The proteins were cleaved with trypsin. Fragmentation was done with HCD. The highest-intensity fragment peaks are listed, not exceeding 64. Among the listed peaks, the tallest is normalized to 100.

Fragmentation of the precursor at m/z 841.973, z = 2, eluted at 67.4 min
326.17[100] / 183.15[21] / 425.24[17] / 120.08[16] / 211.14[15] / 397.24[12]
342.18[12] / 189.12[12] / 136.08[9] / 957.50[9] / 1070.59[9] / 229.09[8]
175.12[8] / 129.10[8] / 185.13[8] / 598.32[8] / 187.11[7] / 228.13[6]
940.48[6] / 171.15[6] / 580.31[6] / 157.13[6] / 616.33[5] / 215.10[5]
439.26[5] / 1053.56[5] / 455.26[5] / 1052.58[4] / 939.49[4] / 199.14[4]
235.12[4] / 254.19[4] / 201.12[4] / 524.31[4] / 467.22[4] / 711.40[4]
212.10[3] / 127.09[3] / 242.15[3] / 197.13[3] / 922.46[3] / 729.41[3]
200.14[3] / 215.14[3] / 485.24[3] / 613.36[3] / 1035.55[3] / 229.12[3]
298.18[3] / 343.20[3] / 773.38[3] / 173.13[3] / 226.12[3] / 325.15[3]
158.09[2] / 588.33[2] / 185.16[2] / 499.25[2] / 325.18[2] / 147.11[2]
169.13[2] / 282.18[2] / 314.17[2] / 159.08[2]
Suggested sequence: LAGTSSVINNLPLDVVA
Estimated confidence: secure
Bond coverage: 7 of 16 | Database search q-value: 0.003 | Precursor neutral mass: 1681.931 Da | Cleavage: one end was not made by the enzyme | Order taken from the database: L1-A2, T4-V7, P12-V15, V16-A17
Identified fragments:
326.17[100] int(PLD) / 183.15[21] ? / 425.24[17] int(PLDV) / 120.08[16] ? / 211.14[15] ? / 397.24[12] ?
342.18[12] int(INN) / 189.12[12] y2 / 136.08[9] ? / 957.50[9] b10 / 1070.59[9] b11 / 229.09[8] ?
175.12[8] ? / 129.10[8] ? / 185.13[8] b2 / 598.32[8] b7-18 / 187.11[7] ? / 228.13[6] ?
940.48[6] b10-17 / 171.15[6] ? / 580.31[6] ? / 157.13[6] a2 / 616.33[5] b7 / 215.10[5] ?
439.26[5] int(LPLD) / 1053.56[5] b11-17 / 455.26[5] int(INNL) / 1052.58[4] b11-18 / 939.49[4] b10-18 / 199.14[4] ?
235.12[4] ? / 254.19[4] ? / 201.12[4] ? / 524.31[4] int(PLDVV) / 467.22[4] ? / 711.40[4] b8-18
212.10[3] ? / 127.09[3] ? / 242.15[3] b3 / 197.13[3] ? / 922.46[3] ? / 729.41[3] b8
200.14[3] ? / 215.14[3] ? / 485.24[3] ? / 613.36[3] y6 / 1035.55[3] ? / 229.12[3] ?
298.18[3] ? / 343.20[3] ? / 773.38[3] ? / 173.13[3] ? / 226.12[3] ? / 325.15[3] ?
158.09[2] ? / 588.33[2] a7 / 185.16[2] ? / 499.25[2] b6-18 / 325.18[2] ? / 147.11[2] ?
169.13[2] ? / 282.18[2] ? / 314.17[2] int(DVV) / 159.08[2] ?